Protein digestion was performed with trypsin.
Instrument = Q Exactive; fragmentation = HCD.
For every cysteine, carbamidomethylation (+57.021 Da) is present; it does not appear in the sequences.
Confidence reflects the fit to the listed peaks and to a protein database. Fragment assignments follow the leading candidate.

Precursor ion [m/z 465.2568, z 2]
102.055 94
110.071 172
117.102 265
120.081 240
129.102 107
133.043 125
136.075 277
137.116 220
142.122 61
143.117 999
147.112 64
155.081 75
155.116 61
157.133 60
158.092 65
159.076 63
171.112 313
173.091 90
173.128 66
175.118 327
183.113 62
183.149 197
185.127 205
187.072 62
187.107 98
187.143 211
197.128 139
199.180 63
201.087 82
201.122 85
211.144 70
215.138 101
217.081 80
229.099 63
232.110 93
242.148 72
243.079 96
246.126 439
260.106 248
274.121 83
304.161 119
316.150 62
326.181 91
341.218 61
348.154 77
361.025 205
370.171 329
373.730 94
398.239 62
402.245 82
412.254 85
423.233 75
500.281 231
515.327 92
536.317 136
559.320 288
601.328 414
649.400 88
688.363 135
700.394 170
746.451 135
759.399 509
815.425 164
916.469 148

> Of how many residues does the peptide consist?
The peptide is 8 residues long.

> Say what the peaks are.
y1+ 185.13 | y3+ 412.25 | y4+ 559.32 | y5+ 688.36 | y6+ 759.40 | b2+ 171.11 | b3+ 242.15 | a2+ 143.12 | internal AEF 348.15 | immonium E 102.06 | immonium F 120.08

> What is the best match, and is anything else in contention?
AVAEFLNR[+10.0083] [99%]

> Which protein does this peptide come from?
Transcription factor AP-2-alpha (TFAP2A, P05549), residues 316 to 323.

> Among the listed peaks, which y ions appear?
y1, y3, y4, y5 and y6.

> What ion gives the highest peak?
At m/z 143.117: a2+, corresponding to the first 2 residues (AV), charge 1+, minus CO.